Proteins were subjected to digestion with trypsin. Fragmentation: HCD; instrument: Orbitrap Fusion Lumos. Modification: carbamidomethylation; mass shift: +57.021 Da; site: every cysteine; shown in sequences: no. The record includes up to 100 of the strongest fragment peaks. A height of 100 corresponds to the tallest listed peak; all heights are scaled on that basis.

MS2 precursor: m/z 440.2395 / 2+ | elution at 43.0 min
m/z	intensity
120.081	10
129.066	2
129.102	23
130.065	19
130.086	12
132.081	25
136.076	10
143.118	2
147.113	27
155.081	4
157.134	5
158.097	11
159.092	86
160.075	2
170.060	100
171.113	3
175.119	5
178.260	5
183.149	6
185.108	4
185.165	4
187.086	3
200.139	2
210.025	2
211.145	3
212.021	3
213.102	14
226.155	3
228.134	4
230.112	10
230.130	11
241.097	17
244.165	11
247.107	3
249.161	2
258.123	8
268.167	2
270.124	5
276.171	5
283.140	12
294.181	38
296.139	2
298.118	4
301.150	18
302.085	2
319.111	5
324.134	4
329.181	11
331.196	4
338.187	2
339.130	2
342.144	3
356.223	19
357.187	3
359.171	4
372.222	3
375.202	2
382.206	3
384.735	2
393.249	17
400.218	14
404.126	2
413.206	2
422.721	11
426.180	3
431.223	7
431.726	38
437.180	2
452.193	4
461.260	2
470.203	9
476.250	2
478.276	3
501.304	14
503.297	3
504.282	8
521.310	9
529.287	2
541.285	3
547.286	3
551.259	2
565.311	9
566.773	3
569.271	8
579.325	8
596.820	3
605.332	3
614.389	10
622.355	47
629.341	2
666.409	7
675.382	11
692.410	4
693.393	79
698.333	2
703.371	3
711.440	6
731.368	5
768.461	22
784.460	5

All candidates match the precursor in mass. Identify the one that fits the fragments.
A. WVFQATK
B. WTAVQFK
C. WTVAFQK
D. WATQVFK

Final answer: D, WATQVFK.

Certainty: 99%
Annotated peaks:
159.09 → imm W
693.39 → y(6)
622.36 → y(5)
294.18 → y(2)
431.73 → precursor-NH3^2+
147.11 → y(1)
129.10 → y(1)-H2O
301.15 → internal ATQ
393.25 → y(3)
400.22 → internal ATQV
130.09 → y(1)-NH3
283.14 → internal ATQ-H2O
230.13 → a(2)
329.18 → internal TQV
675.38 → y(6)-H2O
120.08 → imm F
230.11 → internal TQ
470.20 → b(4)-NH3
521.31 → y(4)
258.12 → b(2)
569.27 → b(5)-NH3
504.28 → y(4)-NH3
276.17 → y(2)-H2O
359.17 → b(3)
228.13 → internal QV
605.33 → y(5)-NH3
503.30 → y(4)-H2O
476.25 → internal TQVF
375.20 → internal QVF
200.14 → internal QV-CO